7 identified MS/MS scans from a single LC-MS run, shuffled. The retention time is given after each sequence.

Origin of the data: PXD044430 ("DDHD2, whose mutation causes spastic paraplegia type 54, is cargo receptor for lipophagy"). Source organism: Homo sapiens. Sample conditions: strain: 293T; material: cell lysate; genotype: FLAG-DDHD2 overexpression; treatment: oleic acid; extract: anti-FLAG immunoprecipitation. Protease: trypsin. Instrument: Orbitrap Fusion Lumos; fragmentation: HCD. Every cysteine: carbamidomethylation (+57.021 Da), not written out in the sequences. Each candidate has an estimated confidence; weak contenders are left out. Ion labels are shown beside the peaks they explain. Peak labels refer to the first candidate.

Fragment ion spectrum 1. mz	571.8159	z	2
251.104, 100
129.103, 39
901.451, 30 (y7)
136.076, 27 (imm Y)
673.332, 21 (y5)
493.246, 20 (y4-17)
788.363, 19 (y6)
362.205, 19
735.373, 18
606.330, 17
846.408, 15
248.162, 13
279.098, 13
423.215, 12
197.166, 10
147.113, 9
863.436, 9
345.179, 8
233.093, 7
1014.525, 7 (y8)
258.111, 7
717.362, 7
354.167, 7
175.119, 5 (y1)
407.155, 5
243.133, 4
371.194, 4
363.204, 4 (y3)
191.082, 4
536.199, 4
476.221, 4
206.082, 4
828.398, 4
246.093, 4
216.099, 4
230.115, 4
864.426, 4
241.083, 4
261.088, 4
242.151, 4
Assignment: KILN[+0.9840]YFSTR (prob. 0.99)
Eluted at 21.6 min

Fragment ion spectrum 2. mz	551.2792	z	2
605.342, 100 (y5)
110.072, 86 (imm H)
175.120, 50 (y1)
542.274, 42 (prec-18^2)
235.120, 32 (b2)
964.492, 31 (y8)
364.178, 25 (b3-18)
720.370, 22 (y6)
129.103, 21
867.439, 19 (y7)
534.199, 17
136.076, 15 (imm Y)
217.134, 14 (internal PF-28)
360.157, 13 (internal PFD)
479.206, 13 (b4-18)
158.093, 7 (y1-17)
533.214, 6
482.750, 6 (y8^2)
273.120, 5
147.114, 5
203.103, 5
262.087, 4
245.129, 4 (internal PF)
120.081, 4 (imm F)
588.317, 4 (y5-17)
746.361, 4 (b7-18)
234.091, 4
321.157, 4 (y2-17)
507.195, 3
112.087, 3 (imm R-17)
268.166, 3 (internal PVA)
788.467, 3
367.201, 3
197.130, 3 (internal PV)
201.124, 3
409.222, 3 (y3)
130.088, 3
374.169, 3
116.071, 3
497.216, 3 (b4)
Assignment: HPFDPVAYR (prob. 0.99)
Eluted at 19.5 min

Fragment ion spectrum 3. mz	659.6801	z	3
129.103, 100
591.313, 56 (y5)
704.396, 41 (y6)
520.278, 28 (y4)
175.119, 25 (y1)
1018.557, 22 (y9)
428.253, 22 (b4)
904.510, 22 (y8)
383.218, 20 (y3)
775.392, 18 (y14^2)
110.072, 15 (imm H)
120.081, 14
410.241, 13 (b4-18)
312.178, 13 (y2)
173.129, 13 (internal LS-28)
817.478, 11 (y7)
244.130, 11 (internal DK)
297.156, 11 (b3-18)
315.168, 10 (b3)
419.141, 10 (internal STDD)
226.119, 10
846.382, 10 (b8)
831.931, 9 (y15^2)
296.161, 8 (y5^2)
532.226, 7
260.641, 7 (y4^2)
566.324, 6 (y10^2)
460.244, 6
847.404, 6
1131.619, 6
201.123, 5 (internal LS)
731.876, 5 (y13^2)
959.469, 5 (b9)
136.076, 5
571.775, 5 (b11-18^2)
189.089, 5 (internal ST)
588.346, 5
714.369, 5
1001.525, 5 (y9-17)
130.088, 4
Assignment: ADKLSTDDLNSLIAHAHR (prob. 0.99)
Eluted at 42.0 min

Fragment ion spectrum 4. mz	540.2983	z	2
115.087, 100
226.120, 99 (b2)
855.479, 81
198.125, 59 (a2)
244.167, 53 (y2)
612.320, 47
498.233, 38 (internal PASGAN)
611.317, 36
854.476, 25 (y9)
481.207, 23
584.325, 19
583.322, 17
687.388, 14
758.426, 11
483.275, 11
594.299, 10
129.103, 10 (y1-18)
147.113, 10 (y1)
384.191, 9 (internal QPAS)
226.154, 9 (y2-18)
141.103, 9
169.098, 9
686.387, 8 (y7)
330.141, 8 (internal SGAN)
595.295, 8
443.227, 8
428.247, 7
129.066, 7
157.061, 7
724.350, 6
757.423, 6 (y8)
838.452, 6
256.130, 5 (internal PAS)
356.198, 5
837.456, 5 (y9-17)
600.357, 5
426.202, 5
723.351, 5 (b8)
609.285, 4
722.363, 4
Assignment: PQPASGANIPK (prob. 0.99)
Eluted at 16.4 min

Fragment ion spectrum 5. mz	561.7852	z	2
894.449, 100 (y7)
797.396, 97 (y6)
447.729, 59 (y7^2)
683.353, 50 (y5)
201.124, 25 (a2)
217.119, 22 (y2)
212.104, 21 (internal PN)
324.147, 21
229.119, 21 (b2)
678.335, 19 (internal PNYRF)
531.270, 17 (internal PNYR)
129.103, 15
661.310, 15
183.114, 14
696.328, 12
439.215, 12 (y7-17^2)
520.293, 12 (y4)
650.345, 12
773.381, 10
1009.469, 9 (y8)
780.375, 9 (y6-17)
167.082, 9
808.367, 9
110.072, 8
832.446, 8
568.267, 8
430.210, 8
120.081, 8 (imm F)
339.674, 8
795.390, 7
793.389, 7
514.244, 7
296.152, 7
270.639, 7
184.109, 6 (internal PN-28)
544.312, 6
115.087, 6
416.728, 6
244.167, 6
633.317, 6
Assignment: IDPNYRFPT (prob. 0.99)
Eluted at 24.0 min

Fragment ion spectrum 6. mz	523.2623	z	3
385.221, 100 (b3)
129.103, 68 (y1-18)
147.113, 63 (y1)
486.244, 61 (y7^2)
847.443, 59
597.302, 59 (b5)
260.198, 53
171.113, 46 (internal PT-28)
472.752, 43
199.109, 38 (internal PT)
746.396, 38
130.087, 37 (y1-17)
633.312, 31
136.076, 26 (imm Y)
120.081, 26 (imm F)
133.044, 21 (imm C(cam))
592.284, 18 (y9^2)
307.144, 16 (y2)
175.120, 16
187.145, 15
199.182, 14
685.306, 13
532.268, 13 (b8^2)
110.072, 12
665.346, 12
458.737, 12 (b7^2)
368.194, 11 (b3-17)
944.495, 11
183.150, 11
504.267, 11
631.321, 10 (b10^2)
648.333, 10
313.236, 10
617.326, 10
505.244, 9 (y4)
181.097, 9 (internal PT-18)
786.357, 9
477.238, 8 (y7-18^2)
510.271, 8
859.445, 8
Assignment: RIDPN[+0.9840]YRFPTCK (prob. 0.99)
Eluted at 20.1 min

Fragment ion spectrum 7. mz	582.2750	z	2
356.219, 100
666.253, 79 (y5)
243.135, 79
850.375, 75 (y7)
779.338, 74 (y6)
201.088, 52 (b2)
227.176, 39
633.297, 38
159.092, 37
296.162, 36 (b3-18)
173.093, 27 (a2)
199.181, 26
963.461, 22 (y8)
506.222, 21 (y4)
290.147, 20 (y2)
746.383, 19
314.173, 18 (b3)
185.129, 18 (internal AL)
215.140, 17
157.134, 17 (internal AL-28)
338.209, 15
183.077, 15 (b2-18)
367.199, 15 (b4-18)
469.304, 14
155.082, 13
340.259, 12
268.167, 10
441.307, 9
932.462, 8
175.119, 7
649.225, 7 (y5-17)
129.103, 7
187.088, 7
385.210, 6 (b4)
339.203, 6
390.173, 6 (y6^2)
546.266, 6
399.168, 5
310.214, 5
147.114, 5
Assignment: EALALCTDRD (prob. 0.99)
Eluted at 19.3 min